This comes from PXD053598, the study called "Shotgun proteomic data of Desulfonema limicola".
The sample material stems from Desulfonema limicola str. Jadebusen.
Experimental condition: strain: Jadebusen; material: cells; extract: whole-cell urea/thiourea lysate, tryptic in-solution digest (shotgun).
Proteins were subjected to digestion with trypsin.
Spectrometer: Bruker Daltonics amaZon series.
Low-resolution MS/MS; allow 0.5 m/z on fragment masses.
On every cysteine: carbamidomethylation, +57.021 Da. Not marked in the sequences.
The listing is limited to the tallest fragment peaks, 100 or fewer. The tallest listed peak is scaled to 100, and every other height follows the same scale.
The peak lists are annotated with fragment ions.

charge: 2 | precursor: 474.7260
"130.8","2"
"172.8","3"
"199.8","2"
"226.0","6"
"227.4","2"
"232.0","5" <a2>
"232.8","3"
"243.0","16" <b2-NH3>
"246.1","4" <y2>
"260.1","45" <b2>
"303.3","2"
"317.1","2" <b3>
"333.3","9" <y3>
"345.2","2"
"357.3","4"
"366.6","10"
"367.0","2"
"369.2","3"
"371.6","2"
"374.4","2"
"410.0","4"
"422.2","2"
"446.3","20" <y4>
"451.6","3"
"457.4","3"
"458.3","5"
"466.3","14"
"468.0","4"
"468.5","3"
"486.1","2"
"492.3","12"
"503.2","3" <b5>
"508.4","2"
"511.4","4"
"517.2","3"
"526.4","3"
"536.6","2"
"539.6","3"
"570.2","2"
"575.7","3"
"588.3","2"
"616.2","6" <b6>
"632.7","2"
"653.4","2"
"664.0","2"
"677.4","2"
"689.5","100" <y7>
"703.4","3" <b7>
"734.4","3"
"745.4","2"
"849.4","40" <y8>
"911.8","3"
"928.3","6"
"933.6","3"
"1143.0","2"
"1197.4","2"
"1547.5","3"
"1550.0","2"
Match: VCGGELSAR
Match confidence: confident, 99%
Elemental formula: C37H65N13O14S
Calculated monoisotopic mass: 947.4495 Da
Precursor mass error: -12.7 ppm
Share of listed intensity explained: 63%
Bond coverage: 6 of 8
Protein match: Adenylate kinase (adk, A0A975BBR9)
Species: Desulfonema limicola
Order not fixed by the main ion series: G4-E5, A8-R9